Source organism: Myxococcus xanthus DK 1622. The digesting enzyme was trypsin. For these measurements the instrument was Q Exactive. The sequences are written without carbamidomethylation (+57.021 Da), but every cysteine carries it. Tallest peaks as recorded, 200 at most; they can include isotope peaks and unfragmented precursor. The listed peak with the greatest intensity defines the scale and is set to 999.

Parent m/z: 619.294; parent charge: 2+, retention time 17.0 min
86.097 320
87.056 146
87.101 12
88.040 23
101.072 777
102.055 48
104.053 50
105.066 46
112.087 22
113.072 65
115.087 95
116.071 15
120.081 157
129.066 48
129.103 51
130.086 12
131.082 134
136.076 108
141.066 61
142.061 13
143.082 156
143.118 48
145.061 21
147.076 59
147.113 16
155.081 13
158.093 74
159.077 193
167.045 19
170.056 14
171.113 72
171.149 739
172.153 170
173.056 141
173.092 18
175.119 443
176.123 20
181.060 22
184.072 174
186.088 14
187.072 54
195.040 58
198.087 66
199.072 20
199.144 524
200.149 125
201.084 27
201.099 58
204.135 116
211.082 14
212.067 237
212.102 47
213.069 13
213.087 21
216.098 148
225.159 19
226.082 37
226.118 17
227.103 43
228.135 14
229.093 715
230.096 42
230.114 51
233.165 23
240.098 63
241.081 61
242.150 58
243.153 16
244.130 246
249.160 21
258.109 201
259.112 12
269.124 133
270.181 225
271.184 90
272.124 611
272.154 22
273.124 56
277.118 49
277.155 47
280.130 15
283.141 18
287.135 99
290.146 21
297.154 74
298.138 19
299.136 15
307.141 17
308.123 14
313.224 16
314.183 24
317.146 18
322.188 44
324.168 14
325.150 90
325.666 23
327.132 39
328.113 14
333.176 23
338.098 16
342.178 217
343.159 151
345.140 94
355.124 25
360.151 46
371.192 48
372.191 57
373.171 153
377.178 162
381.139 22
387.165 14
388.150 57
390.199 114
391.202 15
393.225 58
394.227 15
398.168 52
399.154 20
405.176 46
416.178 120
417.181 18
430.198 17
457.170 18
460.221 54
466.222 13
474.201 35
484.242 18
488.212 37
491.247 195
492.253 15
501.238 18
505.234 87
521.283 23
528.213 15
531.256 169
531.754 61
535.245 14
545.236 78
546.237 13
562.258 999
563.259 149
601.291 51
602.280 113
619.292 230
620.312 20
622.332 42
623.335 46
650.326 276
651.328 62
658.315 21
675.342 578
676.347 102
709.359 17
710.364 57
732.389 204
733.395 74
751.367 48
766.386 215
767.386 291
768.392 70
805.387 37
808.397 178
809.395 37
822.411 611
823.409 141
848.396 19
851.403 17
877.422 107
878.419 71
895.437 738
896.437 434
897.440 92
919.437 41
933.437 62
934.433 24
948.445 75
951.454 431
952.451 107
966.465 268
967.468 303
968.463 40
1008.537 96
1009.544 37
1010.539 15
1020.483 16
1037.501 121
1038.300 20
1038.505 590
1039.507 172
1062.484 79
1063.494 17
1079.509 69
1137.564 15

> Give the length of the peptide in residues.
Its length is 11 residues.

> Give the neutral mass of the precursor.
The m/z less the proton mass (1.00728), all multiplied by 2, is 1236.573 Da.

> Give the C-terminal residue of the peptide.
Arginine, symbol R.

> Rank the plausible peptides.
ASQEFLGQSDR (high)

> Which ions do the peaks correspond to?
y5 = 562.258, imm(Q) = 101.072, y7 = 822.411, y6 = 675.342, y1 = 175.119, y8 = 951.454, imm(L/I) = 86.097, parent++ = 619.292, b2 = 159.077, y9-H2O++ = 531.256, y3 = 377.178, imm(F) = 120.081, y5 iso1 = 563.259, y7 iso1 = 823.409, a2 = 131.082, b3-H2O = 269.124, b4 = 416.178, y8 iso1 = 952.451, y6 iso1 = 676.347, b3 = 287.135, internal SQE = 345.140, y4 = 505.234, y9-NH3 = 1062.484, b5-H2O = 545.236, b9 = 948.445, y1-NH3 = 158.093, y9 = 1079.509, y8-H2O = 933.437, y9-H2O++ iso1 = 531.754, b2-H2O = 141.066, internal GQSD = 388.150, b4-H2O = 398.168, imm(E) = 102.055, y3-NH3 = 360.151, internal QEF = 405.176, internal SQE-H2O = 327.132, y4-NH3 = 488.212, y7-NH3 = 805.387, y8-H2O iso1 = 934.433, imm(D) = 88.040, imm(R-NH3) = 112.087, b6-H2O = 658.315, y2 = 290.146, y1 iso1 = 176.123, b4-NH3 = 399.154, b4 iso1 = 417.181, y9-NH3 iso1 = 1063.494, internal QEF-H2O = 387.165, b5-H2O iso1 = 546.237, imm(L/I) iso1 = 87.101
Further peaks fit a co-eluting peptide: NNIYIQTGEGK/2 at m/z 618.81, with y1 = 147.113, y2 = 204.135, b2 = 229.093, y3 = 333.176, b3 = 342.178, y4 = 390.199, y5 = 491.247, y7 = 732.389, y9 = 1008.537